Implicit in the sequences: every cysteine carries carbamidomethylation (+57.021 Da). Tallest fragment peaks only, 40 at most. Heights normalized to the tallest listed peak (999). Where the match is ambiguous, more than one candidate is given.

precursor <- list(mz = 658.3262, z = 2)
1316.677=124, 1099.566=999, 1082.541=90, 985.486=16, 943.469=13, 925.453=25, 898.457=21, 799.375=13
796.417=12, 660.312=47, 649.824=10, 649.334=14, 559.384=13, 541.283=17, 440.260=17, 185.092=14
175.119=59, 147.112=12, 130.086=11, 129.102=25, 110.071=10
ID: TDPSVRPMQER
ID confidence: 90%
Mods: none
Calculated monoisotopic mass: 1314.6350 Da
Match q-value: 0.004
From protein: OCIA domain-containing protein 1 (Ociad1, Q9CRD0)
Residues: 220-230
Species: Mus musculus
Order not shown by the fragments: T1-D2, P3-R6, P7-E10
Fragment assignments: y1 (175.119); y5 (660.312); y9 (1099.566); y6-NH3 (799.375); y7-NH3 (898.457); y8-NH3 (985.486); y9-NH3 (1082.541); y9-H2O 2+ (541.283); precursor-NH3 2+ (649.824); int. PS (185.092); int. PSVR (440.260)

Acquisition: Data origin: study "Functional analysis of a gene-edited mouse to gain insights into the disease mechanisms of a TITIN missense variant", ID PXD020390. Organism(s): Mus musculus. Sample conditions: material: heart. Protease: trypsin. The instrument in this experiment was Q Exactive.